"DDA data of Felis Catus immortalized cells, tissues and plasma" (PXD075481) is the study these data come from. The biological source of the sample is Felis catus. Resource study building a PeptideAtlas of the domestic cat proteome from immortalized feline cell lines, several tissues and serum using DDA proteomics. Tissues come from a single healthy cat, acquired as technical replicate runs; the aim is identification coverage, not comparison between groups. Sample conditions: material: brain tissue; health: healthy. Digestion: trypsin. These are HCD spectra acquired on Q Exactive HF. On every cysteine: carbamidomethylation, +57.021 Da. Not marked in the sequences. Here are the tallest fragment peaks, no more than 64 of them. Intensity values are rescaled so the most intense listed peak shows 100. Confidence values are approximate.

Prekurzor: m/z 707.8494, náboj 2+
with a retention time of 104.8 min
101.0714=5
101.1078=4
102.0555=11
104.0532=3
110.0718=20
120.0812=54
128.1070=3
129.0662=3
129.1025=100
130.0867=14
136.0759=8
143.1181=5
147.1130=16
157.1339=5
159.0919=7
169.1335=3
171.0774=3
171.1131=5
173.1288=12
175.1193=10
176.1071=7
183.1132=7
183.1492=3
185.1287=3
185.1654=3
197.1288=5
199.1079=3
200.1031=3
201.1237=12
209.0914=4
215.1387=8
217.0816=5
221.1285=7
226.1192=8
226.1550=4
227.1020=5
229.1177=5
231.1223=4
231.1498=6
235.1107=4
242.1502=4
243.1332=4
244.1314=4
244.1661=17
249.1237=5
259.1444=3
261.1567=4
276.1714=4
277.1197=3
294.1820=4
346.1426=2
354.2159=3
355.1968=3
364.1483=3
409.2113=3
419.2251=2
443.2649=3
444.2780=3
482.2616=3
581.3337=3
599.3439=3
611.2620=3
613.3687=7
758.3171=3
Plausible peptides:
1. VTVEDLFSDDFK (highly likely)
Mods: none | Chemical formula: C64H95N13O23 | Protein match: A-type potassium channel modulatory protein DPP6 (DPP6, A0ABI7VU36) | Position in protein: 131-142 | Species: Felis catus | Measured neutral mass: 1413.684 Da | Order not shown by the fragments: V1-T2, V3-F7, S8-D9
Matched peaks: 129.1025 -> y1-H2O; 120.0812 -> imm. F; 147.1130 -> y1; 130.0867 -> y1-NH3; 173.1288 -> a2; 201.1237 -> b2; 102.0555 -> imm. E; 183.1132 -> b2-H2O; 294.1820 -> y2; 101.1078 -> imm. K; 276.1714 -> y2-H2O; 409.2113 -> y3; 611.2620 -> y5